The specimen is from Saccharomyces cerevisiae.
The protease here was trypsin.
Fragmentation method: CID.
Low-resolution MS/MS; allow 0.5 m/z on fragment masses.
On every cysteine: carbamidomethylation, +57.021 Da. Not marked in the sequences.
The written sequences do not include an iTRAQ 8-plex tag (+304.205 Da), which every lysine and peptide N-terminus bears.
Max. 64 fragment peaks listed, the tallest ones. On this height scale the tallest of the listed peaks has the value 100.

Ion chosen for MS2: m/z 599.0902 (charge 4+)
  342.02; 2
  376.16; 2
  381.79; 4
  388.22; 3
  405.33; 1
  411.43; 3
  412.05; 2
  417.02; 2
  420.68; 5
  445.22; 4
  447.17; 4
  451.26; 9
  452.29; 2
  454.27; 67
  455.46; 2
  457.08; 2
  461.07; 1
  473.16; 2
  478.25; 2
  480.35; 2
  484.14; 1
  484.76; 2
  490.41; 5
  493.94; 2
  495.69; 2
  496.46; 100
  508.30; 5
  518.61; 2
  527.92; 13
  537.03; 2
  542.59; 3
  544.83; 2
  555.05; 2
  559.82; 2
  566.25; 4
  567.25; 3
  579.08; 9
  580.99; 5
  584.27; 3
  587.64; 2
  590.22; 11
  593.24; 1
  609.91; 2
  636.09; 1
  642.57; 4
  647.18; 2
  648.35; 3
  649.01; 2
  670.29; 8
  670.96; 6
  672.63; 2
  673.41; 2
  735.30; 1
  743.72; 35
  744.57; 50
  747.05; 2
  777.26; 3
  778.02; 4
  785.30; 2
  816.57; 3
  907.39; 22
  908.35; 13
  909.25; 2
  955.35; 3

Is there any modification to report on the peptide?
No, none to report.

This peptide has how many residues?
Peptide length = 13 residues.

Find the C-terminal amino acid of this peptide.
Lysine (K)

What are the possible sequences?
#1 YLSTADVKPDEDK: very strong

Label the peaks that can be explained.
451.26: y(1), 452.29: y(1) 13C, 454.27: y(5)²⁺, 527.92: b(7)²⁺, 566.25: y(2), 670.29: y(6)²⁺, 743.72: b(8)²⁺, 907.39: y(5), 908.35: y(5) 13C, 955.35: b(6)

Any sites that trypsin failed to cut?
None present.